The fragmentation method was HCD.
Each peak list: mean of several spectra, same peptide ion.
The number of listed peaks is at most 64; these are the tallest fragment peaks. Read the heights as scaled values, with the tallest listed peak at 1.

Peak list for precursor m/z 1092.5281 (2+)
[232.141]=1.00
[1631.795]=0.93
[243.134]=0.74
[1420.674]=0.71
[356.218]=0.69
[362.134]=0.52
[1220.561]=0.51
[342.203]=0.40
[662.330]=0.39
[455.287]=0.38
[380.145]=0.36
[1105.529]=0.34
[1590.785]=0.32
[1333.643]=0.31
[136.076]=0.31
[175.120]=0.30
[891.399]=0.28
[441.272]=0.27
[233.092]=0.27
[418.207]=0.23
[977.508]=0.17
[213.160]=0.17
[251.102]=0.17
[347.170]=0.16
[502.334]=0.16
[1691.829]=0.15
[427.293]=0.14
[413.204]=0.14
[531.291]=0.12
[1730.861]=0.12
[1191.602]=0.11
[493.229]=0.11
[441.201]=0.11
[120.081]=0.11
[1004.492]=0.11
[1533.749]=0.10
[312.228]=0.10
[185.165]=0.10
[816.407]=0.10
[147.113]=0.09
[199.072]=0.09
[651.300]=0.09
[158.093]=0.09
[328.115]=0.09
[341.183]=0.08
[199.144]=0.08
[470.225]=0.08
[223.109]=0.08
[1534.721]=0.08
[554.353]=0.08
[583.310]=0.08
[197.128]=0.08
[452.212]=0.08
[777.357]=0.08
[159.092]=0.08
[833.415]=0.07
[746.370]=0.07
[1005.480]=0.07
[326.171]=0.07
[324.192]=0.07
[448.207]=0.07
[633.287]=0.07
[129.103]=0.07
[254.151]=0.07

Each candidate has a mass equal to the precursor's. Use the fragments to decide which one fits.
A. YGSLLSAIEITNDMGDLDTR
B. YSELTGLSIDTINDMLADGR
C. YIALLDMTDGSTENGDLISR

B. Counting the matched b and y ions gives 1 for A, 20 for B and 2 for C.

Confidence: almost certain
Assignments:
232.141	y2+
243.134	EL internal
1420.674	y13+
362.134	b3-H2O+
1220.561	y11+
662.330	y6+
380.145	b3+
1105.529	y10+
1590.785	y15+
1333.643	y12+
136.076	Y immonium
175.120	y1+
891.399	y8+
233.092	b2-H2O+
418.207	y4+
251.102	b2+
347.170	y3+
1691.829	y16+
531.291	y5+
493.229	b4+
1004.492	y9+
1533.749	y14+
651.300	b6+
158.093	y1-NH3+
223.109	a2+
777.357	y7+
833.415	b8-H2O+
746.370	b7-H2O+
1005.480	y9+ 13C
633.287	b6-H2O+